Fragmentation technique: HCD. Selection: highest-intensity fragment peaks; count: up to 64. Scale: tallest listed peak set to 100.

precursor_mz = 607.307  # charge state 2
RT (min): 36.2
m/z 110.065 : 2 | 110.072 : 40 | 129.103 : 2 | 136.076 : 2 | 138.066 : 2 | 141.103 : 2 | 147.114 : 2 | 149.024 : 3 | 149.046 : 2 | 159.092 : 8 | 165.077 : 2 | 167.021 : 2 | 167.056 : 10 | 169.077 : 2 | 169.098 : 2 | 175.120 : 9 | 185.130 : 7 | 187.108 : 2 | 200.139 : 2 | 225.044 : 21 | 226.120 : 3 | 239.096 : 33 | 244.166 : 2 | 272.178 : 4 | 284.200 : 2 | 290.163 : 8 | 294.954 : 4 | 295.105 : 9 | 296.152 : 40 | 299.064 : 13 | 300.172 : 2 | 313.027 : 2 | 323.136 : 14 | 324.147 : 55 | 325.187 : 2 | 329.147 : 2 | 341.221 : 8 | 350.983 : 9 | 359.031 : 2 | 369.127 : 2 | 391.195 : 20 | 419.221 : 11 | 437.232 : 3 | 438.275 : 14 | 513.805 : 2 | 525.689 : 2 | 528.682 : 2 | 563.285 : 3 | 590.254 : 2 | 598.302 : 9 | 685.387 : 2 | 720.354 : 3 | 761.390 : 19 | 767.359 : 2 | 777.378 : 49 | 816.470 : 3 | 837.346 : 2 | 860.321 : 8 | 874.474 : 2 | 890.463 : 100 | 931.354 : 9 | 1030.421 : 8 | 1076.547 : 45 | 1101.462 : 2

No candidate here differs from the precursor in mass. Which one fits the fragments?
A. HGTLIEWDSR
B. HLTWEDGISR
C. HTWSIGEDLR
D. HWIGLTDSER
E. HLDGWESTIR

D, which is HWIGLTDSER.

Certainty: 99%
Explained peaks: 175.120 = y1; 391.195 = y3; 720.354 = y6; 777.378 = y7; 890.463 = y8; 1076.547 = y9; 324.147 = b2; 437.232 = b3; 419.221 = b3-H2O; 296.152 = a2; 598.302 = precursor-H2O++; 272.178 = internal-WI-CO; 284.200 = internal-IGL; 300.172 = internal-WI; 110.072 = immonium H; 159.092 = immonium W